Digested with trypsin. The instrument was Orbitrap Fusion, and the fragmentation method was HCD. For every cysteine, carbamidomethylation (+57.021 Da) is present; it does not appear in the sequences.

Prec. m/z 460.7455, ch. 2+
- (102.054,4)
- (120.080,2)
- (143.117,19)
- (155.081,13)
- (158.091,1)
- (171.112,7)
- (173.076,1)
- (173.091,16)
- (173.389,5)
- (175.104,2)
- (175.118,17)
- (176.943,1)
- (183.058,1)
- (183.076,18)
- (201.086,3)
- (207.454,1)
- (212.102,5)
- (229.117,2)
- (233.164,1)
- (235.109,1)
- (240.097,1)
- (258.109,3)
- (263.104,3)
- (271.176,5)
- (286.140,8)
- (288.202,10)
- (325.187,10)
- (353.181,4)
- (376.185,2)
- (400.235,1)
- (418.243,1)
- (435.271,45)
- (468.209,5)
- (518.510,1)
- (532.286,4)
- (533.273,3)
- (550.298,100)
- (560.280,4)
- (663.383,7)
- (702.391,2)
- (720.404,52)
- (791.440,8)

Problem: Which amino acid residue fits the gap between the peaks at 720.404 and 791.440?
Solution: Difference 71.036, in line with alanine (A) (residue mass 71.037).

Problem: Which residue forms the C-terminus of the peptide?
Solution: That is arginine (R).

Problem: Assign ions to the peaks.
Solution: 550.298: y4 | 720.404: y6 | 435.271: y3 | 143.117: int(GL-CO) | 183.076: b2-H2O | 175.118: y1 | 173.091: a2 | 288.202: y2 | 791.440: y7 | 286.140: int(GLD) | 663.383: y5 | 171.112: int(GL) | 468.209: b5-H2O | 271.176: y2-NH3 | 532.286: y4-H2O | 102.054: a1 | 353.181: b4-H2O | 533.273: y4-NH3 | 201.086: b2 | 263.104: int(DF) | 258.109: b3 | 376.185: int(LDF) | 229.117: int(LD) | 120.080: F immonium | 702.391: y6-H2O | 418.243: y3-NH3 | 235.109: int(DF-CO) | 158.091: y1-NH3 | 240.097: b3-H2O

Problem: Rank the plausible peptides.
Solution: {"EAGLDFLR": "confident, 99%"}

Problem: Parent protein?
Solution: (S)-mandelate dehydrogenase (mdlB2, A0A0D8FUE4), residues 165 to 172.